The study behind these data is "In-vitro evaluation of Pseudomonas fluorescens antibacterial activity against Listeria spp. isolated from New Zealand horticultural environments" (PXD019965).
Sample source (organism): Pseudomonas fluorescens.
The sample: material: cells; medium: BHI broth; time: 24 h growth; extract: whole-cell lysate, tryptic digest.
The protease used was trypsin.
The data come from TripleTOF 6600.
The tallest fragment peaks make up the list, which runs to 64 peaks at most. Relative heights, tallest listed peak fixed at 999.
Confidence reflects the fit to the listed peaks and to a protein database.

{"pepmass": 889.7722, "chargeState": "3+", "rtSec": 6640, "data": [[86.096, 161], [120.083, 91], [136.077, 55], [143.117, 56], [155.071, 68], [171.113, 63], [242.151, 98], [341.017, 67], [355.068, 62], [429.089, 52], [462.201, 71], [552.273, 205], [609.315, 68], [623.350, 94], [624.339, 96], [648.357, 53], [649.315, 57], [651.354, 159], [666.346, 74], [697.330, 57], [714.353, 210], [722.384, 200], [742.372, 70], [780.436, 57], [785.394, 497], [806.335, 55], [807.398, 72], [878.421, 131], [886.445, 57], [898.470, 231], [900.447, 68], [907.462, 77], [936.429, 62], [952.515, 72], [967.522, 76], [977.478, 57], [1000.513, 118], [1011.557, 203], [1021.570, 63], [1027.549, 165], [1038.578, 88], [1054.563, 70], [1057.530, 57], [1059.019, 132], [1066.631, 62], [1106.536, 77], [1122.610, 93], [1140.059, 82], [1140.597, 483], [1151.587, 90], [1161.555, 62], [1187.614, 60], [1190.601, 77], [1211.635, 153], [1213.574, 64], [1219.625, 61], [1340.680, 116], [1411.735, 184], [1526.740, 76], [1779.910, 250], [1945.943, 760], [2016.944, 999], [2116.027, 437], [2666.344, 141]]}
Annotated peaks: 714.35 -> y6, 785.39 -> y7 +A, 898.47 -> y8 +I, 1011.56 -> y9 +L, 1140.60 -> y10 +E, 1211.64 -> y11 +A, 1340.68 -> y12 +E, 1411.74 -> y13 +A, 1526.74 -> y14 +D, 807.40 -> y15^2 +S, 1945.94 -> y18 +GQF, 2016.94 -> y19 +A, 2116.03 -> y20 +V, 1140.06 -> y21^2 +Y, 1213.57 -> y22^2 +F, 171.11 -> b2 +GI, 242.15 -> b3 +A, 552.27 -> b5 +FY, 651.35 -> b6 +V, 722.38 -> b7 +A, 907.46 -> b9 +GQ, 609.32 -> y5-18, 697.33 -> y6-17, 1122.61 -> y10-18, 936.43 -> y17-17^2, 143.12 -> a2, 623.35 -> a6, 86.10 -> imm(L/I), 120.08 -> imm(F), 136.08 -> imm(Y)
Putative peptide: GIAFYVAGQFSDAEAELIASSLHDR
Confidence: 0.99
Modifications: none
Formula: C119H179N31O39
Calculated monoisotopic mass: 2666.2976 Da
Precursor error: -1.1 ppm
Bond coverage: 17 of 24
Observed mass: 2666.295 Da
Residues the ladder does not order: G1-I2, G8-Q9, S20-R25